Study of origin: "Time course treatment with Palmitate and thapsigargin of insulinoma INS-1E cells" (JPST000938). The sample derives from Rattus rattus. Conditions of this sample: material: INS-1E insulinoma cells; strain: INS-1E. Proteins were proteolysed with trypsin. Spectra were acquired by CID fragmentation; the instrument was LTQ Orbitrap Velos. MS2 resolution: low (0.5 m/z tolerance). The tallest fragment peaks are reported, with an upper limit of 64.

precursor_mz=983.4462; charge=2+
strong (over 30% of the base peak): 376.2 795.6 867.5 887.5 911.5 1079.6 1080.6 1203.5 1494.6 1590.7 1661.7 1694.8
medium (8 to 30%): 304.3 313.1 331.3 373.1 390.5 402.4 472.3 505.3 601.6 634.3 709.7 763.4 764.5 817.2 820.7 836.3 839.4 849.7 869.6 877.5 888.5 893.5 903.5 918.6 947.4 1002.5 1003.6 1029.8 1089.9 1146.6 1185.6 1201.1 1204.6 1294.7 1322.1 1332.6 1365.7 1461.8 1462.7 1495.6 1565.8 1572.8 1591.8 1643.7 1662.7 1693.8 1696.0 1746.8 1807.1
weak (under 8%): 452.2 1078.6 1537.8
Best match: [iTRAQ8plex]-AEEEGGSDGSAAEAEPR (prob. 99%)
Elemental formula: C71[13C]7H124N23[15N]O35
Precursor error: -4.5 ppm
Backbone bonds with an ion: 13 of 16
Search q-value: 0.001
Protein match: Eukaryotic translation initiation factor 3 subunit B (Eif3b, Q4G061)
Residues: 108-124
Peak identities: 376.2: b1; 472.3: y4; 505.3: b2; 634.3: b3; 763.4: b4; 877.5: b6; 887.5: y9; 888.5: y9 isotope; 947.4: b7-NH3; 1002.5: y10; 1079.6: b8; 1080.6: b8 isotope; 1146.6: y12; 1185.6: y13-H2O; 1203.5: y13; 1204.6: y13 isotope; 1294.7: b11; 1332.6: y14; 1365.7: b12; 1461.8: y15; 1462.7: y15 isotope; 1494.6: b13; 1495.6: b13 isotope; 1537.8: a14; 1565.8: b14; 1572.8: y16-H2O; 1590.7: y16; 1591.8: y16 isotope; 1694.8: b15; 1696.0: b15 isotope